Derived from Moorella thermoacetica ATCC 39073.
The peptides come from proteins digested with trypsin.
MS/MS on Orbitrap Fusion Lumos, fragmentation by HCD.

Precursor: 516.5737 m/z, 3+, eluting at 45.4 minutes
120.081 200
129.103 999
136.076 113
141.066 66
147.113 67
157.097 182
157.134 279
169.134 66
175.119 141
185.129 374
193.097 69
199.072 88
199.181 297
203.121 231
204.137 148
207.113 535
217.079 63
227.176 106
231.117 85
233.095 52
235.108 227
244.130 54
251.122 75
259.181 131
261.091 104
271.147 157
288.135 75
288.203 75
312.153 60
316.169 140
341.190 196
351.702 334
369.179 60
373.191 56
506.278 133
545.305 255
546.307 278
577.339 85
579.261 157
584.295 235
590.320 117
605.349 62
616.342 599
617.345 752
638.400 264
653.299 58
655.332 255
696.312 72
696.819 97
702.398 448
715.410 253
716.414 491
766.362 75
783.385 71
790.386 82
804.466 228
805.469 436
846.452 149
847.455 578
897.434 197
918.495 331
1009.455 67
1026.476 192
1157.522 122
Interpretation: GVSFMENQAGWHGK
Confidence in the match: 0.99
Theoretical neutral mass: 1546.6987 Da
Mass error: +0.4 ppm
Explained intensity: 26%
Cleavages seen: 11 of 13
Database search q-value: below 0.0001
Stretches of unproven order: G1-V2, G10-W11
Matched peaks: 120.08 = imm F; 129.10 = a2+; 147.11 = y1+; 157.10 = b2+; 204.14 = y2+; 244.13 = b3+; 341.19 = y3+; 373.19 = b4-H2O+; 579.26 = y10++; 584.30 = y5+; 655.33 = y6+; 696.31 = y12++; 696.82 = y12++ M+1; 766.36 = y7-NH3+; 783.39 = y7+; 897.43 = y8+; 1009.46 = y9-NH3+; 1026.48 = y9+; 1157.52 = y10+
Probable co-eluting peptide: IAMVAGELAR [z=2] - 175.12 = y1+; 185.13 = b2+; 316.17 = b3+; 545.31 = y5+; 616.34 = y6+; 715.41 = y7+; 846.45 = y8+